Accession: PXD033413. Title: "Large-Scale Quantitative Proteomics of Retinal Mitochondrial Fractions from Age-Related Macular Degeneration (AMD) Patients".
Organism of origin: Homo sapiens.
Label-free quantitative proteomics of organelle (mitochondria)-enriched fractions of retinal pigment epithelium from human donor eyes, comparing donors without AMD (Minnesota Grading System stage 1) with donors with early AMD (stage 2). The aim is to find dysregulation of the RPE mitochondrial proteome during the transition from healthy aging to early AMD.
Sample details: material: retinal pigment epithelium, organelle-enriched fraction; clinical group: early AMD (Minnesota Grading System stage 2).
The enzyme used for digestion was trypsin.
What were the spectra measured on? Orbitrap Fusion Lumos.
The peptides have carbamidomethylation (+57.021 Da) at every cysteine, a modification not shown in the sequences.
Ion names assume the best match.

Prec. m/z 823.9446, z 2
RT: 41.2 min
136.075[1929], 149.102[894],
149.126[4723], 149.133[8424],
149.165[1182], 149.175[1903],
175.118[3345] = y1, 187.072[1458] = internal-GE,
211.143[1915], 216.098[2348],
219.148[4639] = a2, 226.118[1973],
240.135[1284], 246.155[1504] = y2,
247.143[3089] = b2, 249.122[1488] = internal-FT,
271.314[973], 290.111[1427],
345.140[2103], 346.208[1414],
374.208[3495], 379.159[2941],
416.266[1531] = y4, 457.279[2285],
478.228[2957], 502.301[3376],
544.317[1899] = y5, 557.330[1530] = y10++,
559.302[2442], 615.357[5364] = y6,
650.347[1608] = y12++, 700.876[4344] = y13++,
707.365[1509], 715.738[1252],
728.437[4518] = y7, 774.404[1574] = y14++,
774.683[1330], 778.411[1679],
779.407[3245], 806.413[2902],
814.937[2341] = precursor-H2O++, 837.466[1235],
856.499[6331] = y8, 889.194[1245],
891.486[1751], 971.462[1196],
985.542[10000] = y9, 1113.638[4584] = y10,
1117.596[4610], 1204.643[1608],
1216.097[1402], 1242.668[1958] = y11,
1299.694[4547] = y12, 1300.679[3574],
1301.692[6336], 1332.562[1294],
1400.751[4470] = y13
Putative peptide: VFTGEKEQLAQAVAR - confident, 99%
Molecular formula: C72H119N21O23 | Calculated mass: 1645.8788 Da | Precursor mass error: -2.5 ppm | Source protein: Vigilin (HDLBP, Q00341) | Taxon: Homo sapiens | Neutral mass: 1645.875 Da | Residues the ladder does not order: A12-V13